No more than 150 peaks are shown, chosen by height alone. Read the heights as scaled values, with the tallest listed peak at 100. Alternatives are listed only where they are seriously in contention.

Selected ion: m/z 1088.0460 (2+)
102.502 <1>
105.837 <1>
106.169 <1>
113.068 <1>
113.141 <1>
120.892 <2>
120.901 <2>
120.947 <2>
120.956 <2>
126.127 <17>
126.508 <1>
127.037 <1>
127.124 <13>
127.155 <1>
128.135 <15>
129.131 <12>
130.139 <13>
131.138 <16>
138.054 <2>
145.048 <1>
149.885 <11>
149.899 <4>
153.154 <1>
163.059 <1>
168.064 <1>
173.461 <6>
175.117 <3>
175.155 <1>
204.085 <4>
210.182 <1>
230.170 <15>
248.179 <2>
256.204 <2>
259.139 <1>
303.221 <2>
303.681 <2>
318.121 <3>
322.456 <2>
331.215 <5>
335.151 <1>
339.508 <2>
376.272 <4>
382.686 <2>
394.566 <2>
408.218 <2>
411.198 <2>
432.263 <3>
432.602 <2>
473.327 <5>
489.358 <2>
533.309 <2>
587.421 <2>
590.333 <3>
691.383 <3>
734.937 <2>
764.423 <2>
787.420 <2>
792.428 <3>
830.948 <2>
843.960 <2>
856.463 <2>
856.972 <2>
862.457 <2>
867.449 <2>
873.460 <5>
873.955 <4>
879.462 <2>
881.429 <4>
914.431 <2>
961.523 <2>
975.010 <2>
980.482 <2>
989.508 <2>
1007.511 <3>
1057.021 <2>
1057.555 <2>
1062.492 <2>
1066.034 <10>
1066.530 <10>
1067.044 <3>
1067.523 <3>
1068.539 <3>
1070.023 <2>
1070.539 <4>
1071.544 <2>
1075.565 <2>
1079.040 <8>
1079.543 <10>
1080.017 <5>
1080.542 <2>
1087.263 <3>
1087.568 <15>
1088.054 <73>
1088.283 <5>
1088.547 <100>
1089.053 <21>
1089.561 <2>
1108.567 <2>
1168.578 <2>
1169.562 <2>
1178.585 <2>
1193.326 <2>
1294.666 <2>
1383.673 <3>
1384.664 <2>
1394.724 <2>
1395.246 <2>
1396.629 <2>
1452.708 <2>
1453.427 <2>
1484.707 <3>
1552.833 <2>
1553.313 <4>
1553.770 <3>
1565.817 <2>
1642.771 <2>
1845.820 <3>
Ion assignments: 175.12 [y1 +R] | 335.15 [y2 +C[+57.0215]] | 881.43 [y7] | 980.48 [y8 +V] | 1168.58 [y10 +TS] | 1383.67 [y12 +SQ] | 1484.71 [y13 +T] | 1642.77 [y15 +GT] | 331.22 [b1 +[+229.1629]-T] | 432.26 [b2 +T] | 533.31 [b3 +T] | 590.33 [b4 +G] | 691.38 [b5 +T] | 792.43 [b6 +T] | 879.46 [b7 +S] | 1007.51 [b8 +Q] | 1108.57 [b9 +T] | 1294.67 [b11 +SV] | 1452.71 [b13 +TG] | 1565.82 [b14 +L] | 318.12 [y2-NH3] | 914.43 [y17-NH3^2+] | 989.51 [b8-H2O] | 1178.59 [b10-NH3] | 303.22 [a1] | 1079.04 [precursor-H2O^2+] | 1088.05 [precursor^2+] | 230.17 [tag ion] | 126.13 [tag reporter] | 127.12 [tag reporter] | 128.14 [tag reporter] | 129.13 [tag reporter] | 130.14 [tag reporter] | 131.14 [tag reporter] | 1079.54 [precursor-H2O^2+ isotope] | 1088.55 [precursor^2+ isotope] | 1089.05 [precursor^2+ 2nd isotope] | 1089.56 [precursor^2+ 3rd isotope]
Best match: [+229.1629]-TTTGTTSQTSVTGLFQC[+57.0215]R
Posterior probability: 99%
Lower-ranked matches: none in contention
Modifications: a TMT 6/10/11-plex tag on the N-terminus and carbamidomethylation on C17; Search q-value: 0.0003; Neutral mass: 2174.077 Da; Stretches of unproven order: T12-G13, F15-Q16

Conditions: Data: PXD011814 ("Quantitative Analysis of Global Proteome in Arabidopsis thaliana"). The analysed material came from Arabidopsis thaliana. Sample details: material: seedling. The enzyme used for digestion was trypsin. Which instrument and fragmentation? Q Exactive and HCD.